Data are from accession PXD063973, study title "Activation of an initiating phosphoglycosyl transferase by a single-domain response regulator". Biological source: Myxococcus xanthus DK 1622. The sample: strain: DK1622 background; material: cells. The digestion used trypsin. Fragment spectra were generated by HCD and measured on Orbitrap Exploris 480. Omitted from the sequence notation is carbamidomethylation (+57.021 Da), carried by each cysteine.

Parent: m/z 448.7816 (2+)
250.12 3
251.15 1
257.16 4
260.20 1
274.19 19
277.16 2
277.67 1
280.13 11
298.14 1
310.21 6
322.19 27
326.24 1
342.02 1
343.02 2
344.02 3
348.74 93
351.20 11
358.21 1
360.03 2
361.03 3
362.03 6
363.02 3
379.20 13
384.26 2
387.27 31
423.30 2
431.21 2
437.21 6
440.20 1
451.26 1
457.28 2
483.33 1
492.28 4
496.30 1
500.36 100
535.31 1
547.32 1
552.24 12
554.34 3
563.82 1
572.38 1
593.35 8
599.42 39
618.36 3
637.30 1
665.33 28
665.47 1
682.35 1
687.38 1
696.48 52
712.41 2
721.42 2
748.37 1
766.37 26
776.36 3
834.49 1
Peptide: EAPVLIVR - confident, 99%
Mods: none
Molecular formula: C41H73N11O11
Theoretical neutral mass: 895.5491 Da
Mass error: -0.5 ppm
Explained intensity: 68%
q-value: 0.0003
From protein: D-beta-D-heptose 7-phosphate kinase (MXAN_4710, Q1D3A1)
Measured neutral mass: 895.549 Da
Order not shown by the fragments: V7-R8
Peak identities: 257.16 [y2-NH3], 274.19 [y2], 280.13 [b3-H2O], 298.14 [b3], 310.21 [int(PVL)], 326.24 [int(VLI)], 348.74 [y6++], 379.20 [b4-H2O], 384.26 [y7++], 387.27 [y3], 423.30 [int(PVLI)], 483.33 [y4-NH3], 492.28 [b5-H2O], 500.36 [y4], 599.42 [y5], 696.48 [y6]
Probably mixed in: LYAYLQPHLAR/3 at m/z 448.92, with 277.16 [b2], 496.30 [y4], 593.35 [y5], 721.42 [y6], 834.49 [y7]